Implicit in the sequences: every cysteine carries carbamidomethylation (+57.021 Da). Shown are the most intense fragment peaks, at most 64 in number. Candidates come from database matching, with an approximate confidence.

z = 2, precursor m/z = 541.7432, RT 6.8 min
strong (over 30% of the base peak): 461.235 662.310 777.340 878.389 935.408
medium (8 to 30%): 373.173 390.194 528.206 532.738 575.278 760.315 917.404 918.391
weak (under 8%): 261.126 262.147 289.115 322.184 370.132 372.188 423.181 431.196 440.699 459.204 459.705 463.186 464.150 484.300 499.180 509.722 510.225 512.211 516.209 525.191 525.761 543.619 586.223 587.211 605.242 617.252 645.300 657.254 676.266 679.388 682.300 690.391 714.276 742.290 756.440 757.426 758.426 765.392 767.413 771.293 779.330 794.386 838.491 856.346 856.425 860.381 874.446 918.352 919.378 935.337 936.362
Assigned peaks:
390.194 → y3
461.235 → y4
575.278 → y5
662.310 → y6
777.340 → y7
878.389 → y8
935.408 → y9
936.362 → b9
372.188 → y3-H2O
373.173 → y3-NH3
760.315 → y7-NH3
860.381 → y8-H2O
917.404 → y9-H2O
918.391 → y9-NH3
459.204 → y9-H2O++
676.266 → b7-NH3
918.352 → b9-H2O
532.738 → precursor-H2O++
Putative peptide: FGTDSNAQDK - 99%
Modifications: none
Formula: C44H67N13O19
Intensity explained: 64%
Bonds covered: 8 of 9
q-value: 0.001
Neutral mass: 1081.472 Da

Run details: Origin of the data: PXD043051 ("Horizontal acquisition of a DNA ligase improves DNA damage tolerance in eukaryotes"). The sample was obtained from Adineta vaga. Experimental condition: material: whole animal soluble protein extract. Protein digestion was performed with trypsin. Note that the instrument was timsTOF Pro.